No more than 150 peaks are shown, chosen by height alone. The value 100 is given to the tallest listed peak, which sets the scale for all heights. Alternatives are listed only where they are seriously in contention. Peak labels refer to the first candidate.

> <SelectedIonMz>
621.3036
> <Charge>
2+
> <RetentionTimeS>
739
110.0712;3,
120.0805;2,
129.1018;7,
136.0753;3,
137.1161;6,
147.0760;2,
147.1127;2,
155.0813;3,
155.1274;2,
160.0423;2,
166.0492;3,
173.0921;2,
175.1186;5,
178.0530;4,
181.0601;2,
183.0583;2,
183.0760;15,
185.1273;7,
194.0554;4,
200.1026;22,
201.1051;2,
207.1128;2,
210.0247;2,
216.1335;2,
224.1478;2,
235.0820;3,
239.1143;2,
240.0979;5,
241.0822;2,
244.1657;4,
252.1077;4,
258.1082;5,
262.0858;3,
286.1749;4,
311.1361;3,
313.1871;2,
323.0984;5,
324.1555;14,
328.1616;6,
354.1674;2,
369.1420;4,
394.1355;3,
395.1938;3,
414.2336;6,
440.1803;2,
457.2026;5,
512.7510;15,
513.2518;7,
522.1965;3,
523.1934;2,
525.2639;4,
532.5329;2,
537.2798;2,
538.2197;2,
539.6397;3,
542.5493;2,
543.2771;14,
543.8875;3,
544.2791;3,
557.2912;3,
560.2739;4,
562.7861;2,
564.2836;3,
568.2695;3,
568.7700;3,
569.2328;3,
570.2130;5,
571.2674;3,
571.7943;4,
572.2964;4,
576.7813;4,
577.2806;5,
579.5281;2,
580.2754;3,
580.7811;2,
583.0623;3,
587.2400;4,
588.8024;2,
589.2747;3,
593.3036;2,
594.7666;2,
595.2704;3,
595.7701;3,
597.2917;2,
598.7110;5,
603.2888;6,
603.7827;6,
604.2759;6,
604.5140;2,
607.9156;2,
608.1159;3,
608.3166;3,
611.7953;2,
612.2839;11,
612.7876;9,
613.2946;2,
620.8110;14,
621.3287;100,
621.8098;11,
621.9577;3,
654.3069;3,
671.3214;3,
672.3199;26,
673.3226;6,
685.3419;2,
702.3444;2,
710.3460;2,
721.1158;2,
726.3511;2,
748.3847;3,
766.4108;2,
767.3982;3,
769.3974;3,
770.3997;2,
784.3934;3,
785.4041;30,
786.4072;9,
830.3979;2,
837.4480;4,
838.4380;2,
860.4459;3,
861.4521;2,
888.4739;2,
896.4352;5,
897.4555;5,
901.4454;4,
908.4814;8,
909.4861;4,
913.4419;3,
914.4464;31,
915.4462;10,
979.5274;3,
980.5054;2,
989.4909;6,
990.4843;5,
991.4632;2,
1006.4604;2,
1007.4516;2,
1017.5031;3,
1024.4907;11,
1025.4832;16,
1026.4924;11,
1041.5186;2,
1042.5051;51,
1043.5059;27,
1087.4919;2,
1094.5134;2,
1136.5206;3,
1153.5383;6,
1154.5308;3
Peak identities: 183.0760 b_2-NH3 | 185.1273 y_1 | 200.1026 b_2 | 201.1051 b_2 iso1 | 240.0979 int QE-H2O | 258.1082 int QE | 286.1749 y_2 | 311.1361 b_3-NH3 | 328.1616 b_3 | 414.2336 y_3 | 440.1803 b_4-NH3 | 457.2026 b_4 | 512.7510 y_8-H2O^2 | 513.2518 y_8-H2O^2 iso1 | 525.2639 y_4-H2O | 543.2771 y_4 | 544.2791 y_4 iso1 | 576.7813 y_9-H2O^2 | 577.2806 y_9-H2O^2 iso1 | 654.3069 y_5-H2O | 672.3199 y_5 | 673.3226 y_5 iso1 | 767.3982 y_6-H2O | 785.4041 y_6 | 786.4072 y_6 iso1 | 896.4352 y_7-H2O | 914.4464 y_7 | 915.4462 y_7 iso1 | 1024.4907 y_8-H2O | 1025.4832 y_8-NH3 | 1026.4924 y_8-NH3 iso1 | 1042.5051 y_8 | 1043.5059 y_8 iso1 | 1153.5383 y_9-NH3
Proposed sequence: AQQELEEQTR(+10)
ID confidence: firm
PTMs: a heavy SILAC label on R10
Molecular formula: C43[13C]6H82N12[15N]4O21
Theoretical neutral mass: 1240.5923 Da
Backbone bonds with an ion: 8 of 9
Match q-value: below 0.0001
Taxon: Homo sapiens
Precursor neutral mass: 1240.593 Da
Order not shown by the fragments: A1-Q2

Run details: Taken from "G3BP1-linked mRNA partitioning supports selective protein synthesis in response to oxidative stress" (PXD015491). This sample is of Homo sapiens origin. Digested with trypsin. These are HCD spectra acquired on Orbitrap Fusion Lumos.